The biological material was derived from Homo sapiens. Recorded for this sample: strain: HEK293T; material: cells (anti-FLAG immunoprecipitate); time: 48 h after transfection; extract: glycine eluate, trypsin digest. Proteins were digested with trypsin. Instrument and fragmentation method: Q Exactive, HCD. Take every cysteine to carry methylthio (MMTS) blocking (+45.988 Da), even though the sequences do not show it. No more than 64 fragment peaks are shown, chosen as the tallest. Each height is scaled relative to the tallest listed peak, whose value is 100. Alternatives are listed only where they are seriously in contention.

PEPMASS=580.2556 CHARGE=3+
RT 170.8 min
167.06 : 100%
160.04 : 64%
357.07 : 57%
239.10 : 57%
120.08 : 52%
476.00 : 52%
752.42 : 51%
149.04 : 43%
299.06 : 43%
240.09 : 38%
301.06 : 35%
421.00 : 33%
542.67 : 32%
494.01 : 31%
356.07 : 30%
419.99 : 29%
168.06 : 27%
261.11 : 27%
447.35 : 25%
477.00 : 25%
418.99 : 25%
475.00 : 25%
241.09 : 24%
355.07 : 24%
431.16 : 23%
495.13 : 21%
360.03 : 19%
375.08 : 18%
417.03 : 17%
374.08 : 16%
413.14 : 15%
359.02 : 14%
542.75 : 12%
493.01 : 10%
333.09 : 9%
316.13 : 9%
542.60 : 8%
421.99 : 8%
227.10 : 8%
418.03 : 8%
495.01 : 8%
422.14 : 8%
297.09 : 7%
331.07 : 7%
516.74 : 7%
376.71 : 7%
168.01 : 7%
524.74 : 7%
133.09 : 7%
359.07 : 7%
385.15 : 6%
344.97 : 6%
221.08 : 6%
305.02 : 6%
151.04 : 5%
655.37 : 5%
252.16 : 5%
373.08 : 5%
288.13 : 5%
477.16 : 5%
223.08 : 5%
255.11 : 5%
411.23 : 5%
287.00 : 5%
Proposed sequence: [Gln->pyro-Glu]-QGFDFLCM[Oxidation]PVFHPR (good, 90%)
Modified residues: cyclisation to pyroglutamate on the N-terminus and oxidation on M8; Elemental formula: C80H111N19O19S3; Calculated monoisotopic mass: 1737.7466 Da; Error: -0.9 ppm; Share of listed intensity explained: 13%; Cleavages seen: 5 of 13; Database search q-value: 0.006; Source protein: Protein arginine N-methyltransferase 5 (PRMT5, O14744); Species: Homo sapiens; Residues whose order the peaks leave open: Q1-F3, F5-L6, C7-M8, V10-R14
Labelled peaks:
167.06 : 100% n/a
160.04 : 64% n/a
357.07 : 57% n/a
239.10 : 57% n/a
120.08 : 52% Imm-F
476.00 : 52% n/a
752.42 : 51% y6
149.04 : 43% n/a
299.06 : 43% n/a
240.09 : 38% n/a
301.06 : 35% n/a
421.00 : 33% n/a
542.67 : 32% n/a
494.01 : 31% n/a
356.07 : 30% n/a
419.99 : 29% n/a
168.06 : 27% n/a
261.11 : 27% n/a
447.35 : 25% n/a
477.00 : 25% n/a
418.99 : 25% n/a
475.00 : 25% n/a
241.09 : 24% n/a
355.07 : 24% n/a
431.16 : 23% b4
495.13 : 21% n/a
360.03 : 19% n/a
375.08 : 18% n/a
417.03 : 17% n/a
374.08 : 16% n/a
413.14 : 15% b4-18
359.02 : 14% n/a
542.75 : 12% n/a
493.01 : 10% n/a
333.09 : 9% n/a
316.13 : 9% b3
542.60 : 8% n/a
421.99 : 8% n/a
227.10 : 8% n/a
418.03 : 8% n/a
495.01 : 8% n/a
422.14 : 8% n/a
297.09 : 7% n/a
331.07 : 7% n/a
516.74 : 7% n/a
376.71 : 7% y6^2
168.01 : 7% n/a
524.74 : 7% y8^2
133.09 : 7% n/a
359.07 : 7% n/a
385.15 : 6% n/a
344.97 : 6% n/a
221.08 : 6% n/a
305.02 : 6% n/a
151.04 : 5% n/a
655.37 : 5% y5
252.16 : 5% n/a
373.08 : 5% n/a
288.13 : 5% a3
477.16 : 5% n/a
223.08 : 5% n/a
255.11 : 5% n/a
411.23 : 5% n/a
287.00 : 5% n/a